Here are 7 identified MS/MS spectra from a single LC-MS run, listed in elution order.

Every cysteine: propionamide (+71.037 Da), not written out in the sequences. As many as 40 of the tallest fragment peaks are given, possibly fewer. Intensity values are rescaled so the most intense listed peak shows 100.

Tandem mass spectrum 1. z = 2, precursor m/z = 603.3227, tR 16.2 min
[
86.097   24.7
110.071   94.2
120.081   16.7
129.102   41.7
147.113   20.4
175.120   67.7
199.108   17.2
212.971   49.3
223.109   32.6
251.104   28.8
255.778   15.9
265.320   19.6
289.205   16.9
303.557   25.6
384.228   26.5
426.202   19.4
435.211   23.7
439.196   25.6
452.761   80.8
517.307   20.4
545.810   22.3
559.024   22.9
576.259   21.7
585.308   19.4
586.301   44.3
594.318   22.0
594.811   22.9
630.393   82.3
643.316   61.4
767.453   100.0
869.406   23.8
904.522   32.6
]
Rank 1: DSVHHLQTLR
Conf.: high, 99%
Intensity explained: 56%
Assigned peaks: 86.10 is immonium L/I, 110.07 is immonium H, 175.12 is y1, 384.23 is y6²⁺, 439.20 is b4, 452.76 is y7²⁺, 517.31 is y4, 545.81 is y9²⁺, 576.26 is b5, 594.32 is precursor-H2O²⁺, 594.81 is precursor-NH3²⁺, 630.39 is y5, 767.45 is y6, 904.52 is y7

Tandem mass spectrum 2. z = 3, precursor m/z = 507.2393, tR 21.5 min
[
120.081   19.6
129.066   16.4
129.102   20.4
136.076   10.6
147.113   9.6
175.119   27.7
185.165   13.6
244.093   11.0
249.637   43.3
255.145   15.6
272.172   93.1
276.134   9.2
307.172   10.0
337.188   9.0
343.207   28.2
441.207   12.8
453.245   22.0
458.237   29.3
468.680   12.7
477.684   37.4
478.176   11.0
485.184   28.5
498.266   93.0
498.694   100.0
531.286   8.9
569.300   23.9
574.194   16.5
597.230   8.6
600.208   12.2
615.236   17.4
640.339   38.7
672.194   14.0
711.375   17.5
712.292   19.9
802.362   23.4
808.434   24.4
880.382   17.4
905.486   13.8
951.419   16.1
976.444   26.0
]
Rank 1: GAGGENEPPAAAPEPR
Conf.: fairly high, 90%
Intensity explained: 54%
Assigned peaks: 129.07 is b2, 175.12 is y1, 244.09 is int. EN, 249.64 is y4²⁺, 255.15 is y2-NH3, 272.17 is y2, 337.19 is int. PPAA, 453.25 is y9²⁺, 498.27 is y4, 569.30 is y5, 597.23 is b7-H2O, 615.24 is b7, 640.34 is y6, 711.38 is y7, 712.29 is b8, 808.43 is y8, 880.38 is b10, 905.49 is y9, 951.42 is b11

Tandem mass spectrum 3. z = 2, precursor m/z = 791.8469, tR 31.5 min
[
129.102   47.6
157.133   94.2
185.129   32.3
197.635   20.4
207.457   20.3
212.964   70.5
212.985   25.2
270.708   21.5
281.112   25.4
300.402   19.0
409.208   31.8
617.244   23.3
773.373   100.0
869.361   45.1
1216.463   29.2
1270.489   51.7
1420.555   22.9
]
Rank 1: ALQGDQTSDEEKDF
Conf.: fairly high, 90%
Intensity explained: 41%
Assigned peaks: 157.13 is a2, 185.13 is b2, 281.11 is y2, 409.21 is y3, 869.36 is y7, 1270.49 is y11

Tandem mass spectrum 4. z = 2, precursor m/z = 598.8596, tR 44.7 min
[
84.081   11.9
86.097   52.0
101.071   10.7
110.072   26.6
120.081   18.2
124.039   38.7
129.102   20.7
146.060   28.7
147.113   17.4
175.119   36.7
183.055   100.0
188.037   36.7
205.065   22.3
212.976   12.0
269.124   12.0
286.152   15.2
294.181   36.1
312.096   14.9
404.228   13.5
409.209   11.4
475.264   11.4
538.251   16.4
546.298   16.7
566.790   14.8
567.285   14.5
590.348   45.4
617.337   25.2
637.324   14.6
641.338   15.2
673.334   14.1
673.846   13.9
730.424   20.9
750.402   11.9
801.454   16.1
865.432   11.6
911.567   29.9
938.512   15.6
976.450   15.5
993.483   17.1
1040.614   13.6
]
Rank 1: REPLSLVNLR
Conf.: fairly high, 90%
Intensity explained: 23%
Assigned peaks: 86.10 is immonium L/I, 175.12 is y1, 269.12 is b2-NH3, 286.15 is b2, 590.35 is precursor-NH3²⁺, 911.57 is y8, 1040.61 is y9
Likely co-fragmented peptide: GM[Oxidation]QDLVEDFK/2 at m/z 599.28, with 147.11 is y1, 205.07 is b2, 294.18 is y2, 409.21 is y3, 538.25 is y4, 637.32 is y5, 750.40 is y6, 865.43 is y7, 993.48 is y8

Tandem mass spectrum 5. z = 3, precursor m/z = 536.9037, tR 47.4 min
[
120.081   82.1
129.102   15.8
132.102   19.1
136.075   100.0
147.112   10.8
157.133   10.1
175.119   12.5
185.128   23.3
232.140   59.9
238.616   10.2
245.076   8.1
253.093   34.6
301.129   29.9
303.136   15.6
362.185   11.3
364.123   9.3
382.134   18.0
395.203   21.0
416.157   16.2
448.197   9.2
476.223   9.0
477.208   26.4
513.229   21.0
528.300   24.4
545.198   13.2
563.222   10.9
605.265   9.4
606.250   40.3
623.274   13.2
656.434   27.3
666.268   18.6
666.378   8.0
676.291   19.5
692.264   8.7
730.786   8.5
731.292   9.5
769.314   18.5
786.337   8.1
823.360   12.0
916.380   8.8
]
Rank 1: QLHDEYFYHDEL
Conf.: fairly high, 90%
Intensity explained: 73%
Assigned peaks: 120.08 is immonium F, 132.10 is y1, 136.08 is immonium Y, 238.62 is b4-H2O²⁺, 245.08 is int. DE, 253.09 is int. HD, 301.13 is int. YH, 303.14 is b5-H2O²⁺, 362.19 is b3-NH3, 364.12 is int. HDE-H2O, 382.13 is int. HDE, 416.16 is int. YHD, 448.20 is int. FYH, 476.22 is b4-H2O, 477.21 is b4-NH3, 513.23 is y4, 545.20 is int. HDEY, 563.22 is int. FYHD, 605.27 is b5-H2O, 606.25 is b5-NH3, 623.27 is b5, 666.27 is b10-NH3²⁺, 676.29 is y5, 730.79 is b11-NH3²⁺, 731.29 is b11-NH3²⁺+i, 769.31 is b6-NH3, 786.34 is b6, 823.36 is y6, 916.38 is b7-NH3

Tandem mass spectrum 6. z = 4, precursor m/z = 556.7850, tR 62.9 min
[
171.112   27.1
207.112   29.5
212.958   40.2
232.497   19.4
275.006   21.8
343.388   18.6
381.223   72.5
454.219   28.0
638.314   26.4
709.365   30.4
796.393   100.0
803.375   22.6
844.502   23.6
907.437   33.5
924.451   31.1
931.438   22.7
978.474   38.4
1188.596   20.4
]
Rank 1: LGVDLDRWMTIQSAEQPHK
Conf.: fairly high, 90%
Intensity explained: 48%
Assigned peaks: 171.11 is b2, 381.22 is y3, 454.22 is y8-NH3²⁺, 709.37 is y6, 796.39 is y7, 924.45 is y8

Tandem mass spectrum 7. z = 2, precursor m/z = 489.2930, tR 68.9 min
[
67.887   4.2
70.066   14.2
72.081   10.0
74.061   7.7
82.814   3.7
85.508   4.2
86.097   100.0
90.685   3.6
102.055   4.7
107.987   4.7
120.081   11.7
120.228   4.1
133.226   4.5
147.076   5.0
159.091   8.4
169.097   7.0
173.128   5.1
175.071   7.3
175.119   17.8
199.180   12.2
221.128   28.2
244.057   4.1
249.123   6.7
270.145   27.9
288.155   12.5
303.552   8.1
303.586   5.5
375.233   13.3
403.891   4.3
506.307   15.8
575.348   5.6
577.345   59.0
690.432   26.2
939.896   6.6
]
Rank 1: SSLIAALFR
Conf.: high, 98%
Intensity explained: 61%
Assigned peaks: 86.10 is immonium L/I, 120.08 is immonium F, 147.08 is a2, 175.07 is b2, 175.12 is y1, 270.15 is b3-H2O, 288.16 is b3, 506.31 is y4, 577.35 is y5, 690.43 is y6

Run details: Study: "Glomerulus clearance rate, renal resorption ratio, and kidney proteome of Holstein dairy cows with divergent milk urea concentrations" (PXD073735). Taxonomy: Bos taurus. Conditions of this sample: strain: German Holstein; material: kidney cortex and medulla; medium: total mixed ration, 15% crude protein. For digestion, trypsin was used. Instrument for these spectra: Q Exactive HF.